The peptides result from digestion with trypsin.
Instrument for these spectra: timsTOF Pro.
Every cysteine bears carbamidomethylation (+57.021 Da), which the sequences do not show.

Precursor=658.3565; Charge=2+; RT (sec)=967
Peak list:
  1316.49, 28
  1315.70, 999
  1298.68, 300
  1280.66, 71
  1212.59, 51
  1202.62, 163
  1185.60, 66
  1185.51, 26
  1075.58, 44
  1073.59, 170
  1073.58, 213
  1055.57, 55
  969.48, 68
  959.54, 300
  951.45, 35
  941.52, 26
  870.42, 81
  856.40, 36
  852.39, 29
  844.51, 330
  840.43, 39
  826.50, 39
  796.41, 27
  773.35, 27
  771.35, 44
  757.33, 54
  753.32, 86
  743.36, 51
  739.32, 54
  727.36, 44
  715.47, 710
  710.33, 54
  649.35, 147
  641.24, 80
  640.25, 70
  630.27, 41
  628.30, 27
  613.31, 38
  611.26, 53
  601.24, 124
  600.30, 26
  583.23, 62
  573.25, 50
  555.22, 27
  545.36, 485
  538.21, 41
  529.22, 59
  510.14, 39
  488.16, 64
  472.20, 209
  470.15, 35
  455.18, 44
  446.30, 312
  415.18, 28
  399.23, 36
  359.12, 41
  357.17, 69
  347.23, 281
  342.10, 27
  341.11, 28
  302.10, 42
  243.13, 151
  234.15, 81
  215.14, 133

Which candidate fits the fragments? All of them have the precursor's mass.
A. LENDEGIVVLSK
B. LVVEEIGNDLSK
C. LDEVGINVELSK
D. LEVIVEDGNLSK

Pick A, LENDEGIVVLSK.

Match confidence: 99%
Fragment annotation:
215.14,a2
234.15,y2
243.13,b2
302.10,internal DEG
341.11,internal END-H2O
347.23,y3
357.17,b3
359.12,internal END
415.18,internal DEGI
446.30,y4
455.18,b4-NH3
472.20,b4
488.16,internal ENDE
545.36,y5
573.25,a5
583.23,b5-H2O
601.24,b5
640.25,b6-H2O
641.24,b6-NH3
649.35,parent-H2O²⁺
715.47,y7
743.36,a7
771.35,b7
826.50,y8-H2O
844.51,y8
870.42,b8
941.52,y9-H2O
959.54,y9
969.48,b9
1055.57,y10-H2O
1073.59,y10
1185.60,y11-NH3
1202.62,y11
1315.70,parent